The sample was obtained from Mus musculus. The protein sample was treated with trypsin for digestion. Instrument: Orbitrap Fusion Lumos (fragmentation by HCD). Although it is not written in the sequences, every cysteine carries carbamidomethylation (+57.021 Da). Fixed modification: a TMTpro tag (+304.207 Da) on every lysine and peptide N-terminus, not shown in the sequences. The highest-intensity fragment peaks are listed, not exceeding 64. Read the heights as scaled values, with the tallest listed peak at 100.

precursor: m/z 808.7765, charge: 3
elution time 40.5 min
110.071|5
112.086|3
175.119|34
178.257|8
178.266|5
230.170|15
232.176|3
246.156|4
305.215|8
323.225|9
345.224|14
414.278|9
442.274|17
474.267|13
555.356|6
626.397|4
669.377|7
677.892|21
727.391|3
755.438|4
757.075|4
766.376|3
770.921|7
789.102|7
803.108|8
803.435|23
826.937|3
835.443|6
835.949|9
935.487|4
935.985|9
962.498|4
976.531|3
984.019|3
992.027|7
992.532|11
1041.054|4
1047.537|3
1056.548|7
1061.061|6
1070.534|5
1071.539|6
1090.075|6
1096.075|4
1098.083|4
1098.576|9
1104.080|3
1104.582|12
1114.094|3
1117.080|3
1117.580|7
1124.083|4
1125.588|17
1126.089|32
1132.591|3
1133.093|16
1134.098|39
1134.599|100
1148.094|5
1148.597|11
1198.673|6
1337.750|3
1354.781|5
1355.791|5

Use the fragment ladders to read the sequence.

Converting the precursor at m/z 808.7765 (3+) to neutral mass gives 2423.308 Da.

Stepping through the y ions from the C-terminus, beginning from water plus a proton (19.018):
y1 175.119: +156.101 = R
y2 246.156: +71.037 = A
y3 345.224: +99.068 = V
y4 474.267: +129.043 = E
y6 766.376: +292.109 = a gap (could be E + Y, in either order)
y7 1198.673: +432.297 = K(+304.21)
y8 1354.781: +156.108 = R
Last y -> MH+ (whole peptide): 1069.53 = a gap (residues unknown)

b ladder, starting at 1.007 for a proton, read from the N-terminus:
b1 442.274: +441.267 = H with the terminal +304.21
b2 555.356: +113.082 = L/I
b3 626.397: +71.041 = A
b4 755.438: +129.041 = E
b(n) 1070.534: +315.096 = a gap (residues unknown)

Partial sequence: HLAE[315.096 Da]RK[292.109 Da]EVAR. I and L are not distinguished.

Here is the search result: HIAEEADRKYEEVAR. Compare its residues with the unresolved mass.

- EAD: calculated 315.107, observed 315.096
- YE: calculated 292.106, observed 292.109
Its calculated mass is 2423.305 Da, and the precursor gives 2423.308.

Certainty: confident, 99%
Peak assignments:
110.07  imm(H)
112.09  imm(R-NH3)
175.12  y1
246.16  y2
305.22  cleaved tag
345.22  y3
414.28  a1
442.27  b1
474.27  y4
555.36  b2
626.40  b3
669.38  y8-NH3++
677.89  y8++
755.44  b4
766.38  y6
770.92  y10++
803.11  precursor-NH3+++
826.94  y11-NH3++
835.44  y11++
835.95  y11++ iso1
935.49  y13++
935.99  y13++ iso1
992.03  y14++
992.53  y14++ iso1
1070.53  b7
1071.54  b7 iso1
1090.08  b13++
1117.08  b14-NH3++
1117.58  b14-NH3++ iso1
1198.67  y7
1337.75  y8-NH3
1354.78  y8
1355.79  y8 iso1